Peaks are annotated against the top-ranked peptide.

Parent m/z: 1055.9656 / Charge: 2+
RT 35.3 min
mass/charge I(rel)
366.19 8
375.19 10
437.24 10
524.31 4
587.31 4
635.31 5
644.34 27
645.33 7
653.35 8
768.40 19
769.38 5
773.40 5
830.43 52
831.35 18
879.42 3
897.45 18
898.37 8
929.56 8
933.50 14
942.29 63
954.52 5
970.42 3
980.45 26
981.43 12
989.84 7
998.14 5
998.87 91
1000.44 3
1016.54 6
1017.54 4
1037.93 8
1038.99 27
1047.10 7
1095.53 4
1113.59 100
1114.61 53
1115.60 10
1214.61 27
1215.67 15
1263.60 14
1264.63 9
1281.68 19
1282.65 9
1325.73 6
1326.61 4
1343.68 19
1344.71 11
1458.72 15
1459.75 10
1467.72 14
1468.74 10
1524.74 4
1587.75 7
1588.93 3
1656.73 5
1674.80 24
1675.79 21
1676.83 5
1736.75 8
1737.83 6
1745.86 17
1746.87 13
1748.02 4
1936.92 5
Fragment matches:
- 375.19: y3 +AER
- 587.31: y5 +PD
- 644.34: y6 +G
- 773.40: y7 +E
- 830.43: y8 +G
- 929.56: y9 +V
- 1016.54: y10 +S
- 1113.59: y11 +P
- 1214.61: y12 +T
- 1343.68: y13 +E
- 1458.72: y14 +D
- 1587.75: y15 +E
- 1674.80: y16 +S
- 1745.86: y17 +A
- 942.29: y18^2 +H
- 998.87: y19^2 +L
- 366.19: b3 +DLH
- 437.24: b4 +A
- 524.31: b5 +S
- 653.35: b6 +E
- 768.40: b7 +D
- 897.45: b8 +E
- 1095.53: b10 +TP
- 1281.68: b12 +SV
- 1467.72: b14 +GE
- 1524.74: b15 +G
- 1736.75: b17 +PD
- 1936.92: b19 +AE
- 1325.73: y13-H2O
- 1656.73: y16-H2O
- 635.31: b6-H2O
- 879.42: b8-H2O
- 980.45: b9-H2O
- 1263.60: b12-H2O
- 970.42: a9
- 1047.10: p-H2O^2
- 645.33: y6 isotope
- 769.38: b7 isotope
- 831.35: y8 isotope
- 898.37: b8 isotope
- 981.43: b9-H2O isotope
- 1017.54: y10 isotope
- 1114.61: y11 isotope
- 1215.67: y12 isotope
- 1264.63: b12-H2O isotope
- 1282.65: b12 isotope
- 1344.71: y13 isotope
- 1459.75: y14 isotope
- 1468.74: b14 isotope
- 1588.93: y15 isotope
- 1675.79: y16 isotope
- 1737.83: b17 isotope
- 1746.87: y17 isotope
Top candidate: DLHASEDETPSVGEGPDAER (prob. 0.99)
Mods: none
Monoisotopic mass: 2109.9087 Da
Matched intensity: 90%
Protein match: Uncharacterized protein (BAE27_11745, A0A1E7YKJ9)
Neutral mass: 2109.917 Da
Order not fixed by the main ion series: P16-D17, A18-E19

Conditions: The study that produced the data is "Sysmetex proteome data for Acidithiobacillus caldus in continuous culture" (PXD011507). Sample origin: Acidithiobacillus caldus. Reference proteome of the acidophilic sulfur-oxidising bacterium Acidithiobacillus caldus grown axenically in continuous culture, part of a biomining project studying planktonic and biofilm cells of single and mixed acidophile cultures on chalcopyrite. Recorded for this sample: strain: DSM 8584; genome: GCF_000175575.2; setting: axenic continuous culture, 38 °C; medium: Mackintosh basal salt medium with 5 mM potassium tetrathionate, pH 2.0. enzyme=trypsin. Note that the data were acquired on LTQ Orbitrap Elite with CID fragmentation. MS2 resolution: low (0.5 m/z tolerance).